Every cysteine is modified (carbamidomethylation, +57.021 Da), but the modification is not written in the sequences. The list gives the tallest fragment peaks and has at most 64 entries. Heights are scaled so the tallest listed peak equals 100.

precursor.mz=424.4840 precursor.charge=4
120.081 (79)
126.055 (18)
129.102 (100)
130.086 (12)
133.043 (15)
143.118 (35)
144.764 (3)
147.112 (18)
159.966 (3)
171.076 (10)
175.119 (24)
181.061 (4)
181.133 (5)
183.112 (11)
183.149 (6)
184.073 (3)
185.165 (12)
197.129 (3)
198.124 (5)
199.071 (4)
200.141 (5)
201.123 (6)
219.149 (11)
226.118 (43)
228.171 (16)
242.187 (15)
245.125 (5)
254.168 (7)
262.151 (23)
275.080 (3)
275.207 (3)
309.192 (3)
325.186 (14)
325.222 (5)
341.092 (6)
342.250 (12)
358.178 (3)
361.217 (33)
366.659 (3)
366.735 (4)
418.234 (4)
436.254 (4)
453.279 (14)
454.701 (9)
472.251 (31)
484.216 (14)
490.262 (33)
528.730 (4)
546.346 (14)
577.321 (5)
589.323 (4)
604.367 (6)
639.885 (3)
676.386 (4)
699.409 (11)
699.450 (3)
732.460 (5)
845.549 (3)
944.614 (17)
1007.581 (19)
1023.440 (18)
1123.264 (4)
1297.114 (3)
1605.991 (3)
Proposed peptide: ESCNLFVLKDTLKK
Match confidence: near certain
Modifications: only the fixed ones
Formula: C75H127N19O23S
Error: -0.2 ppm
Explained intensity: 34%
Bonds covered: 7 of 13
Source protein: 72 kDa type IV collagenase (MMP2, P08253)
Residues: 63-76
Measured neutral mass: 1693.907 Da
Peaks accounted for: 147.112 = y_1, 275.207 = y_2, 604.367 = y_5, 732.460 = y_6, 366.735 = y_6(2+), 845.549 = y_7, 944.614 = y_8, 546.346 = y_9(2+), 129.102 = y_1-18, 130.086 = y_1-17, 199.071 = b_2-18, 120.081 = immonium F, 133.043 = immonium C(cam)

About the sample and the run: Origin (species): Homo sapiens. Sample details: material: cerebrospinal fluid. Enzyme: trypsin. Instrument | Q Exactive. Processing: isotope clusters collapsed and converted to charge 1; other peaks left as measured.